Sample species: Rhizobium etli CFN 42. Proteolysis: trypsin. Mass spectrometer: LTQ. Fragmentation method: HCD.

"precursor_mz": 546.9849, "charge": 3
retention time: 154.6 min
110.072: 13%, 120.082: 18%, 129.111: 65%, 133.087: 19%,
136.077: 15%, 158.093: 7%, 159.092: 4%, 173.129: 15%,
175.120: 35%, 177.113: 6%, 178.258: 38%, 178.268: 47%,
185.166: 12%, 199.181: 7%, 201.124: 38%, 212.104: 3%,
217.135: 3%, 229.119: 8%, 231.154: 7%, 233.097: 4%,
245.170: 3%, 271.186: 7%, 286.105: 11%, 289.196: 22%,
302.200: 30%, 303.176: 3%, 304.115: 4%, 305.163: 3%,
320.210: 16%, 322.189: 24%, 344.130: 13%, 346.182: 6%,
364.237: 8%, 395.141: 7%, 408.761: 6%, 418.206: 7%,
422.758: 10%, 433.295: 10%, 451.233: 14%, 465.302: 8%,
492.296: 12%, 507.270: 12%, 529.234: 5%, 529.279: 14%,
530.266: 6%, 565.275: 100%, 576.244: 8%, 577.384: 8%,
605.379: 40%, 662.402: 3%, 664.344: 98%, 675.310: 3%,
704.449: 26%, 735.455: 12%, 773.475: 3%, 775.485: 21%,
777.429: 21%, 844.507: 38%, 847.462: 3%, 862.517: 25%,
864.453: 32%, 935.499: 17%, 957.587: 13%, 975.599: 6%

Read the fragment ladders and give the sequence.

A precursor at m/z 546.9849 with charge 3+ means a neutral mass of 1637.933 Da.

For the y series, read from the C-terminus and start from water plus a proton (19.018):
y1 175.120: +156.102 = R
y2 322.189: +147.069 = F
y3 451.233: +129.044 = E
y4 565.275: +114.042 = N
y5 664.344: +99.069 = V
y6 777.429: +113.085 = L/I
y7 864.453: +87.024 = S
y8 935.499: +71.046 = A
Intact peptide (MH+) less the final y ion: 703.44 = a gap of unknown composition

b-ion ladder, read starting at the N-terminus, from a single proton (1.007):
b(n) 364.237: +363.230 = a gap of unknown composition
b(n) 492.296: +128.059 = a gap consistent with Q, or A + G
b(n) 605.379: +113.083 = L/I
b(n) 704.449: +99.070 = V
b(n) 775.485: +71.036 = A
b(n) 862.517: +87.032 = S
b(n) 975.599: +113.082 = L/I

Reading, N- to C-terminus: {363.230}{128.059}LVASLVNEFR (unresolved stretches are given as masses). L stands for leucine or isoleucine, which have the same mass.

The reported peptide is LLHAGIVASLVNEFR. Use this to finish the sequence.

363.230: LLH, 363.227 by calculation
128.059: AG, 128.059 by calculation
Its calculated mass is 1637.925 Da, and the precursor gives 1637.933.

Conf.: 0.99
Marked peaks: H immonium at 110.072, F immonium at 120.082, y1-NH3 at 158.093, int(SL-CO) at 173.129, y1 at 175.120, a2 at 199.181, int(SL) at 201.124, y2-NH3 at 305.163, y2 at 322.189, b3 at 364.237, b9-H2O^2 at 422.758, y3 at 451.233, b5 at 492.296, y4 at 565.275, a6 at 577.384, b6 at 605.379, y5 at 664.344, b7 at 704.449, b8 at 775.485, y6 at 777.429, b9-H2O at 844.507, b9 at 862.517, y7 at 864.453, y8 at 935.499, b10-H2O at 957.587, b10 at 975.599